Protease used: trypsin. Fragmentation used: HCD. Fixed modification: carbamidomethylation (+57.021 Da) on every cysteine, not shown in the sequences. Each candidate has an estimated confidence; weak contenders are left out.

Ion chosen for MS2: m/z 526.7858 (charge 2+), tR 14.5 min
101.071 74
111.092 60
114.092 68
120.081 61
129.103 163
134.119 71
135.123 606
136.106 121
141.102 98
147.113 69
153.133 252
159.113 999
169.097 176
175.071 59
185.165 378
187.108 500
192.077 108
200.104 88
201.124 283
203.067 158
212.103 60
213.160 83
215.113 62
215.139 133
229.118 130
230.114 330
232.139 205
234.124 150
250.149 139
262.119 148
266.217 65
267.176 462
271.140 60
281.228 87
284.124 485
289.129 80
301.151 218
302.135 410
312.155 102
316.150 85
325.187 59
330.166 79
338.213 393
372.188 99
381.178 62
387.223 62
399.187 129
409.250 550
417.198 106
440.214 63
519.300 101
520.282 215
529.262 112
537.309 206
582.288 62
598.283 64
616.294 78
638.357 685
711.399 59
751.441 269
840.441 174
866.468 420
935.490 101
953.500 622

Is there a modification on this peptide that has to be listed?
Yes, report a heavy SILAC label on K10.

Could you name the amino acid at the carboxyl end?
It is lysine (K).

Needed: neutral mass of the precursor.
By the relation M = (m/z − 1.00728) × 2, M is 1051.557 Da.

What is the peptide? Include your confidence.
VSDLTQAANK[+6.0201] - near certain, 99%

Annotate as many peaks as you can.
* 153.133 = y1
* 267.176 = y2
* 338.213 = y3
* 409.250 = y4
* 537.309 = y5
* 638.357 = y6
* 751.441 = y7
* 866.468 = y8
* 953.500 = y9
* 187.108 = b2
* 302.135 = b3
* 135.123 = y1-H2O
* 136.106 = y1-NH3
* 250.149 = y2-NH3
* 520.282 = y5-NH3
* 935.490 = y9-H2O
* 169.097 = b2-H2O
* 284.124 = b3-H2O
* 159.113 = a2
* 175.071 = internal-SD-CO
* 200.104 = internal-QA
* 201.124 = internal-DL-CO
* 203.067 = internal-SD
* 212.103 = internal-TQ-H2O
* 215.139 = internal-LT
* 229.118 = internal-DL
* 230.114 = internal-TQ
* 271.140 = internal-QAA
* 301.151 = internal-TQA
* 312.155 = internal-DLT-H2O
* 316.150 = internal-SDL
* 330.166 = internal-DLT
* 372.188 = internal-TQAA
* 417.198 = internal-SDLT
* 101.071 = imm(Q)

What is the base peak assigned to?
mz=159.113; ion=a2; description=the first 2 residues (VS), charge 1+, minus CO

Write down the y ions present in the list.
y1, y2, y3, y4, y5, y6, y7, y8 and y9.

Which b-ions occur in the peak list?
b2 and b3.